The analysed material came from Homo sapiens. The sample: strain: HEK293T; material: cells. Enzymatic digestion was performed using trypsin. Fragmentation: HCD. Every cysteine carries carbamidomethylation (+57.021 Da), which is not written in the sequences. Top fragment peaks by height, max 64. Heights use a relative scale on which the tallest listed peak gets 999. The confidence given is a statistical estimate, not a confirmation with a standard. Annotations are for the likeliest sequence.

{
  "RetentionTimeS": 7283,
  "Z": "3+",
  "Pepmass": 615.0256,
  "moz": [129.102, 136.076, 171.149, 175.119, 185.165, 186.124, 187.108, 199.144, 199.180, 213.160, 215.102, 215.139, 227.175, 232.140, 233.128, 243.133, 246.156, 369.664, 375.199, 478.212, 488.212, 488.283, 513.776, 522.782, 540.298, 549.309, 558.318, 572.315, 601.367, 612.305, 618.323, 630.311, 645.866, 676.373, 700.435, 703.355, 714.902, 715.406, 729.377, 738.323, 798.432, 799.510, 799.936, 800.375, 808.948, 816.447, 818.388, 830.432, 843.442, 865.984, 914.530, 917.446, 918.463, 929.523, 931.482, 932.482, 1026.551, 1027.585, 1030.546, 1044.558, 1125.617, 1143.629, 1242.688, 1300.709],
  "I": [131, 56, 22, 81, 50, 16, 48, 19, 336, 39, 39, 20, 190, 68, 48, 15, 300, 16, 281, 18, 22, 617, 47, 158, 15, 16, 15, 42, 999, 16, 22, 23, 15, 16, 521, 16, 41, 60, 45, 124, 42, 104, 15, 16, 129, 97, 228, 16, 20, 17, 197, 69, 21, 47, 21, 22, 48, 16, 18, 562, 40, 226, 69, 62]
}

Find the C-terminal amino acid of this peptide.
Residue: arginine (R).

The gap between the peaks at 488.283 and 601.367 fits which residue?
A gap of 113.084 fits leucine or isoleucine (L/I), residue mass 113.084.

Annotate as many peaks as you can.
internal-VV-CO	171.15
y1	175.12
internal-VL-CO	185.17
internal-KG	186.12
internal-DV-CO	187.11
internal-VV	199.14
a2	199.18
internal-VL	213.16
internal-DV	215.10
internal-TL	215.14
b2	227.18
internal-LE	243.13
y2	246.16
y3	375.20
y4	488.28
b10-H2O 2+	513.78
b10 2+	522.78
b11 2+	572.32
y5	601.37
y6	700.44
y13 2+	714.90
y13 2+ M+1	715.41
b8-H2O	798.43
y7	799.51
y15-H2O 2+	799.94
y15 2+	808.95
b8	816.45
y8	914.53
b9	929.52
b10-H2O	1026.55
b10	1044.56
b11-H2O	1125.62
b11	1143.63
b12	1242.69
y12	1300.71

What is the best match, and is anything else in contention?
1) LLSTKGDTLDVVLLEAR, near certain

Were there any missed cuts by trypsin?
The enzyme failed to cut after K5, giving a count of 1.

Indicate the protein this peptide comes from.
Transcription initiation factor TFIID subunit 3 (TAF3, Q5VWG9), residues 197 to 213.

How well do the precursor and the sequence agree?
The m/z should be 615.0227 in theory, so the error is +4.7 ppm.

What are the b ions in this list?
b2, b8, b9, b10, b11 and b12.